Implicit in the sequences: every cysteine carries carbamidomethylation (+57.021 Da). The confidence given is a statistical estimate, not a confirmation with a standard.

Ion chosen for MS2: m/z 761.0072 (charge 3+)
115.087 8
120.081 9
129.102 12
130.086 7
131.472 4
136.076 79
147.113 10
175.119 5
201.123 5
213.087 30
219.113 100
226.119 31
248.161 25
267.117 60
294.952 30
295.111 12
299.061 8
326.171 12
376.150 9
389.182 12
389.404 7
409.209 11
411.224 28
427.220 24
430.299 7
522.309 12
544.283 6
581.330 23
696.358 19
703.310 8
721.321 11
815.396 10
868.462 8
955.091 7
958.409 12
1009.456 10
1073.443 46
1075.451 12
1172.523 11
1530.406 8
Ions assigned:
- 136.076: immonium Y
- 267.117: a(2)
- 1073.443: y(9)
- 226.119: int PQ
- 213.087: int PD
- 411.224: y(3)
- 248.161: y(2)
- 427.220: int PDLT
- 581.330: y(5)
- 696.358: y(6)
- 295.111: b(2)
- 326.171: int PDL
- 389.182: int PQY
- 958.409: y(8)
- 129.102: y(1)-H2O
- 1172.523: y(10)
- 721.321: b(6)
- 147.113: y(1)
- 703.310: b(6)-H2O
- 130.086: y(1)-NH3
Leading candidate: YMPDLTPQYVDDM[+15.9949]DGLYTK
Reliability: 0.99
Elemental formula: C101H149N21O35S2; Calculated mass: 2279.9966 Da; Share of listed intensity explained: 63%; Residues whose order the peaks leave open: Y1-M2, P3-T6, P7-Y9, D12-M13, G15-L16

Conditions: The sample is from Homo sapiens. Enzyme: trypsin. Fragmented using HCD.